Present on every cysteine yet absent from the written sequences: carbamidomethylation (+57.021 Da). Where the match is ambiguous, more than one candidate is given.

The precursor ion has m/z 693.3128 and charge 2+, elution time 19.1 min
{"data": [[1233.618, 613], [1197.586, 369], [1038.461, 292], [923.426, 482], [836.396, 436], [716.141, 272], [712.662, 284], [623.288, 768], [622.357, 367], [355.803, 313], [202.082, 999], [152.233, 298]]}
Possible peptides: {"SNFNSNVYNGNR": "fairly high, 90%"}
Modifications: none
Formula: C57H84N20O21
Calculated monoisotopic mass: 1384.6120 Da
Precursor mass error: -0.7 ppm
Cleavages seen: 4 of 11
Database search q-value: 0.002
Observed mass: 1384.611 Da
Cleavage: one end was not made by the enzyme
Stretches of unproven order: S1-N2, F3-N4, N6-V7, Y8-R12
Fragment ions:
| m/z | ion |
|---|---|
| 202.082 | b2 |
| 623.288 | y5 |
| 836.396 | y7 |
| 923.426 | y8 |

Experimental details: Sample conditions: organism: Plasmodium falciparum. The protease here was trypsin. Peptides were fragmented with HCD.